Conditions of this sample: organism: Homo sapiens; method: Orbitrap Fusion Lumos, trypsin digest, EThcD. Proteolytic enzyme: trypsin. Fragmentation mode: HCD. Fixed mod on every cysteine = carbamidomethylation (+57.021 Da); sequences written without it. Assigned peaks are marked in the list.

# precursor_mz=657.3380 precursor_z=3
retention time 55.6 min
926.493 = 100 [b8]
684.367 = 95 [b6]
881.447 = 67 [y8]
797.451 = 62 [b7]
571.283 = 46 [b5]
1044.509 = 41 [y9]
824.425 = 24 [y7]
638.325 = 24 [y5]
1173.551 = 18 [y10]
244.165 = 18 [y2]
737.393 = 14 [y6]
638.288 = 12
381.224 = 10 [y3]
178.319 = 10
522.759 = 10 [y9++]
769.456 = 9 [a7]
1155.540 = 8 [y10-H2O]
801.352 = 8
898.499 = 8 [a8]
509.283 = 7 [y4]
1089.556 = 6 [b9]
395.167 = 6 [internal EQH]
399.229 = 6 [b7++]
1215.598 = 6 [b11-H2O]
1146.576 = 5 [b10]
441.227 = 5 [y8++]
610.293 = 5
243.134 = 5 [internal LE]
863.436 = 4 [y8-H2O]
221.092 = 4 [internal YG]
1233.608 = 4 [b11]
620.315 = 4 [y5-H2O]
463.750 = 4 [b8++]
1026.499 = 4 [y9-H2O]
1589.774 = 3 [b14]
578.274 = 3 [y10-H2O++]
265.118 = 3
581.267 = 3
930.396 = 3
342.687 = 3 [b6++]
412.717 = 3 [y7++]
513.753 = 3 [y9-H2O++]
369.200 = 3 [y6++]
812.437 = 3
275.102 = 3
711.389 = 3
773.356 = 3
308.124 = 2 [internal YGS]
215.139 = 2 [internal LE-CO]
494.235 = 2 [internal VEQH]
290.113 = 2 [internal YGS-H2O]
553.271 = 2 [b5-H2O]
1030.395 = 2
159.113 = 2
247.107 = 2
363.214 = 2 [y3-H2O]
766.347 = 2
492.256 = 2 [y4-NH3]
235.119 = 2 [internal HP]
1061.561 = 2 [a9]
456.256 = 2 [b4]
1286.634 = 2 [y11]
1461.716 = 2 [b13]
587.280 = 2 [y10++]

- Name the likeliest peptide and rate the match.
  RVEADLLEYGSVEQHPK
How sure: 0.99

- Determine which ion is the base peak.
  m/z: 926.493 | Ion: b8 | Description: the first 8 residues (RVEADLLE), charge 1+

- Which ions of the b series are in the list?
  b4, b5, b6, b7, b8, b9, b10, b11, b13 and b14.

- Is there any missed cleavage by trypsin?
  Total missed: 1 (after R1).